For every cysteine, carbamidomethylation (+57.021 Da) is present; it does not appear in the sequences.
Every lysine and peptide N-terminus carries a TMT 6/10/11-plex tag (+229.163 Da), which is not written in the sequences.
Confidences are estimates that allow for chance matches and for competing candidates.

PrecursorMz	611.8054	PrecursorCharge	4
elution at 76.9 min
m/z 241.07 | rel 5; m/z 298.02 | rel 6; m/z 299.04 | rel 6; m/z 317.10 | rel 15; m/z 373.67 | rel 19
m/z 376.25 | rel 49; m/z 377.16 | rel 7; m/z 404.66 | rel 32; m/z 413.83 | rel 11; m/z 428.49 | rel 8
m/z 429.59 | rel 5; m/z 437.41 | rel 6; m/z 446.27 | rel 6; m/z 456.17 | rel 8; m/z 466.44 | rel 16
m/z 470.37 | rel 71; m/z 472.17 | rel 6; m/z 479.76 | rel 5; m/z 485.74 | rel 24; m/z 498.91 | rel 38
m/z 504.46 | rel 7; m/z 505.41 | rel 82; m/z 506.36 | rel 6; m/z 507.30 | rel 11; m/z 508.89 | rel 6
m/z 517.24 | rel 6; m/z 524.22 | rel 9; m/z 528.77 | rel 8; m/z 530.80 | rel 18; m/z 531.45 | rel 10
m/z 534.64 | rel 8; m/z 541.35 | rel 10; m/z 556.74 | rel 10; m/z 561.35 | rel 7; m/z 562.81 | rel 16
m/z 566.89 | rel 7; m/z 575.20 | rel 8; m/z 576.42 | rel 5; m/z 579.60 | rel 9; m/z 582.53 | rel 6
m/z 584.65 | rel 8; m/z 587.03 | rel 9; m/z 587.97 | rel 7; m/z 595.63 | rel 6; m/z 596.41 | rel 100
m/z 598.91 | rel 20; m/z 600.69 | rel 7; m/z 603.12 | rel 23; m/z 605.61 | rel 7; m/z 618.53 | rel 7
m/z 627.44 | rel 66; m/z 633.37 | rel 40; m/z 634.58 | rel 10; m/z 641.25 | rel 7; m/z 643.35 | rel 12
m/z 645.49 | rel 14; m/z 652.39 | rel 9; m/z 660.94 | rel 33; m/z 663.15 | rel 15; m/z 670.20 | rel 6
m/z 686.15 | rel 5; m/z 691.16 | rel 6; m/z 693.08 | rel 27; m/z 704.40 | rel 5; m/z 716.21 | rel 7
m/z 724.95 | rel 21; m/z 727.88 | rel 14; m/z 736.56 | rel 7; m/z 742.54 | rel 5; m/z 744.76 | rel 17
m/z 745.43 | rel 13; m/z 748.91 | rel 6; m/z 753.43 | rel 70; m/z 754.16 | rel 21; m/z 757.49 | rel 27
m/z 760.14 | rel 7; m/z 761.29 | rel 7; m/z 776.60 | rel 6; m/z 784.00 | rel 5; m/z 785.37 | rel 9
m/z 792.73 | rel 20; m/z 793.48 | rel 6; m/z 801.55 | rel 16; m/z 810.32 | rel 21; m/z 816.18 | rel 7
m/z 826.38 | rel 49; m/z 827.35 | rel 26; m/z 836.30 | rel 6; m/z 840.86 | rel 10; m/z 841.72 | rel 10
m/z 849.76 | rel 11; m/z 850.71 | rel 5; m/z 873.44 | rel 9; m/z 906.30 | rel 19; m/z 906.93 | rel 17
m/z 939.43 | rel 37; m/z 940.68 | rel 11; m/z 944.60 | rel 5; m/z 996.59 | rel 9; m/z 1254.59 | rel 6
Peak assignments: 376.25 (y1) | 505.41 (y2) | 633.37 (y3) | 466.44 (y6 2+) | 530.80 (y7 2+) | 596.41 (y8 2+) | 660.94 (y9 2+) | 724.95 (y10 2+) | 753.43 (y11 2+) | 810.32 (y12 2+) | 826.38 (b4) | 939.43 (b5) | 470.37 (b5 2+) | 996.59 (b6) | 498.91 (b6 2+) | 627.44 (b8 2+) | 693.08 (b9 2+) | 757.49 (b10 2+) | 792.73 (b11 2+) | 849.76 (b12 2+) | 906.30 (b13 2+) | 840.86 (b12-H2O 2+) | 377.16 (y1 13C) | 506.36 (y2 13C) | 827.35 (b4 13C)
Rank 1: WCSYLGQEMEANLQEK [99%]
Molecular formula: C101[13C]8H168N24[15N]2O33S2 | Calculated mass: 2443.1918 Da | Precursor mass error: +0.3 ppm | Explained intensity: 55% | Cleavages seen: 12 of 15 | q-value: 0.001 | Protein: Ubiquitin carboxyl-terminal hydrolase 25 (Usp25, P57080) | Order taken from the database: W1-Y4

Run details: Organisms in this study: Homo sapiens and Mus musculus. Sorted reticulocytes lysed in urea, reduced/alkylated, chloroform-methanol precipitated, Trypsin/LysC digested, TMT labeled, pooled, basic pH reversed-phase fractionated (12 fractions), nanoLC on Accucore C18, Orbitrap Lumos/Ascend with FAIMS in SPS-MS3 mode. Conditions of this sample: material: sorted blood reticulocytes; method: TMT multiplexed, SPS-MS3 with FAIMS; fraction: BPRP fraction 07. The peptides result from digestion with trypsin. MS2 fragmentation method: CID. Fragments were measured at unit resolution, so match them within 0.5 m/z.